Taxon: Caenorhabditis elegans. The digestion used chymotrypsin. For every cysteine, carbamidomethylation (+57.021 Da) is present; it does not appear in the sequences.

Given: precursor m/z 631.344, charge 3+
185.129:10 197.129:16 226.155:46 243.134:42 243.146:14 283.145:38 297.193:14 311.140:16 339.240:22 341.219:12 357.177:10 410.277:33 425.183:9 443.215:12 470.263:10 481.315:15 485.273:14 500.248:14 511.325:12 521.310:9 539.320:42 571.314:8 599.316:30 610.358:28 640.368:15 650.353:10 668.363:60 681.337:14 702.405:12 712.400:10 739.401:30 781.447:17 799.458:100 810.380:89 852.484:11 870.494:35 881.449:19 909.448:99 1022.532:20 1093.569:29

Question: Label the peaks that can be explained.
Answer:
702.41  y6
799.46  y7 +P
870.49  y8 +A
311.14  b2 +YF
425.18  b3 +N
681.34  b6 +KGA
810.38  b7 +E
909.45  b8 +V
1022.53  b9 +I
1093.57  b10 +A
243.13  y2-18
443.22  y4-18
781.45  y7-18
852.48  y8-18
283.15  a2
881.45  a8
185.13  int IA
226.16  int PK
243.15  int NK
297.19  int APK
339.24  int PKL
357.18  int GAEV
410.28  int IAPK
539.32  int PKLAE
668.36  int PKLAEE

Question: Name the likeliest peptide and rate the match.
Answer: YFNKGAEVIAPKLAEEL
ID confidence: secure

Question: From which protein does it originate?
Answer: Glutamate dehydrogenase (gdh-1, Q23621), residues 50 to 66.